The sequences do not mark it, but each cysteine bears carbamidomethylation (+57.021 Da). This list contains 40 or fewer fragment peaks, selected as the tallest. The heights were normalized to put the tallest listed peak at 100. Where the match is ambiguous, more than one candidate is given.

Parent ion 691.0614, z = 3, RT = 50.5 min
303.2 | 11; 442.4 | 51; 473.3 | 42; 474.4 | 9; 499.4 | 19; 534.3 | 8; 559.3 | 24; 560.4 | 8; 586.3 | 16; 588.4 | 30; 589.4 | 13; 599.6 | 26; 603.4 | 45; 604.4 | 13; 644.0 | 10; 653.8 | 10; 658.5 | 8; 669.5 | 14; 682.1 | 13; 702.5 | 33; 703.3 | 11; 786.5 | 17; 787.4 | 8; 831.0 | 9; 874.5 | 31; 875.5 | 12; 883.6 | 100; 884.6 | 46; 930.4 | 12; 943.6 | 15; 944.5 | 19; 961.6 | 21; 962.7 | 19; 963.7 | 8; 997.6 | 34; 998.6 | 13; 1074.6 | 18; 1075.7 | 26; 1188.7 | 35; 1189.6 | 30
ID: RIYGIVGDSLNPVVDAVRK (confidence 0.99)
Chemical formula: C92H155N27O27 | Theoretical neutral mass: 2070.1586 Da | Error: +1.8 ppm | Explained intensity: 79%
Interpreted peaks:
303.2,y2
473.3,y4
588.4,y5
786.5,y7
883.6,y8
442.4,y8^2
997.6,y9
499.4,y9^2
599.6,y11^2
603.4,b5
702.5,b6
874.5,b8
961.6,b9
1074.6,b10
1188.7,b11
669.5,y6-H2O
944.5,b9-NH3
474.4,y4 M+1
589.4,y5 M+1
604.4,b5 M+1
703.3,b6 M+1
787.4,y7 M+1
875.5,b8 M+1
884.6,y8 M+1
998.6,y9 M+1
1189.6,b11 M+1

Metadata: Source species: Cutibacterium granulosum DSM 20700. Cleavage enzyme: trypsin. Recorded with CID fragmentation (instrument: Orbitrap Fusion Lumos). Fragment masses are of low resolution, good to about 0.5 m/z.